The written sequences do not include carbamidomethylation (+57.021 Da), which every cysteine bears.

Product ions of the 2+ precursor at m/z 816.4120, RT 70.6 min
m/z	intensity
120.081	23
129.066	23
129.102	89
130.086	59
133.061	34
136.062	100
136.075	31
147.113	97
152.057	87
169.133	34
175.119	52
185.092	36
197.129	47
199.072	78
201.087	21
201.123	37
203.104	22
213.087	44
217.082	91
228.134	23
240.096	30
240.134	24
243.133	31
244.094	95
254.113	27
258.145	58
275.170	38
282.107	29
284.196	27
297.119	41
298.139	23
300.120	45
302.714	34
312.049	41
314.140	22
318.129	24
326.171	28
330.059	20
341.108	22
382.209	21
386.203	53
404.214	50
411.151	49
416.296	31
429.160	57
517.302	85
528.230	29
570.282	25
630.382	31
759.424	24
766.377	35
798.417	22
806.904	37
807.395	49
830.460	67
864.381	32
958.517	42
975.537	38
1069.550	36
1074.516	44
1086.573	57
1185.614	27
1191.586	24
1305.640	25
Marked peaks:
  129.102 y1-H2O
  130.086 y1-NH3
  147.113 y1
  203.104 a2
  213.087 b2-H2O
  258.145 y2-NH3
  275.170 y2
  300.120 b3-H2O
  318.129 b3
  386.203 y3-H2O
  404.214 y3
  429.160 b4-H2O
  517.302 y4
  528.230 b5-H2O
  630.382 y5
  759.424 y6
  807.395 parent-H2O^2+
  830.460 y7
  958.517 y8
  1069.550 y9-NH3
  1086.573 y9
Best candidate: ETSEVQQAEIIEQK (prob. 0.99)
Molecular formula: C68H114N18O28
Theoretical neutral mass: 1630.8050 Da
Precursor error: +2.7 ppm
Bonds covered: 10 of 13
Source protein: Titin homolog (ttn-1, G4SLH0)
Neutral mass: 1630.809 Da
Order not fixed by the main ion series: E1-S3, E4-V5

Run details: Species in the dataset: Caenorhabditis elegans and Homo sapiens. The proteins were cleaved with trypsin. Peptides were fragmented with HCD and the spectra were recorded on Q Exactive HF.